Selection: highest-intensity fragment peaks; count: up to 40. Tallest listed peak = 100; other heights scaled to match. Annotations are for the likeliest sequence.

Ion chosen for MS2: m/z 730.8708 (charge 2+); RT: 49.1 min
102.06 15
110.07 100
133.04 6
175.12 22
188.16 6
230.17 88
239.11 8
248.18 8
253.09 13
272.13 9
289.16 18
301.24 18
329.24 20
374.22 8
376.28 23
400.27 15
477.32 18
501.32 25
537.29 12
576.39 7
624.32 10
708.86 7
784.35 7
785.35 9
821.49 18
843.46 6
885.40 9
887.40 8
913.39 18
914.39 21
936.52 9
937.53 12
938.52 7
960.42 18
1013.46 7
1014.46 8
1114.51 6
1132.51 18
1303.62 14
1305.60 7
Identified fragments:
mz,ion
175.12,y1
289.16,y2
960.42,y8
1132.51,y10
329.24,b1
400.27,b2
501.32,b3
843.46,b6
272.13,y2-NH3
301.24,a1
102.06,Imm-E
230.17,cleaved tag
ID: (+229.16)-VATPMNAEENR [99%]
Modified residues: a TMT 6/10/11-plex tag on the N-terminus
Chemical formula: C57[13C]4H102N17[15N]O21S
Precursor error: -1.5 ppm
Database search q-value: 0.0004
From protein: Mannose-binding protein C (MBL, O02659)
Protein positions: 163-173
Taxon: Bos taurus
Neutral mass: 1459.727 Da
Residues the ladder does not order: P4-N6, A7-E9

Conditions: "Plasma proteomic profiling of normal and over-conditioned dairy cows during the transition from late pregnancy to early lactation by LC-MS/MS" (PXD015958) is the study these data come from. Sample organism: Bos taurus. Plasma proteins reduced (DTT), alkylated (IAA), acetone-precipitated, trypsin-digested, TMT 10plex labelled with a pooled internal standard (126); nano-LC C18 120 min gradient, Q Exactive Plus, positive mode, DDA Top8, HCD. Experimental condition: strain: Holstein; material: blood plasma. Cleaved with trypsin. Source instrument: Q Exactive Plus.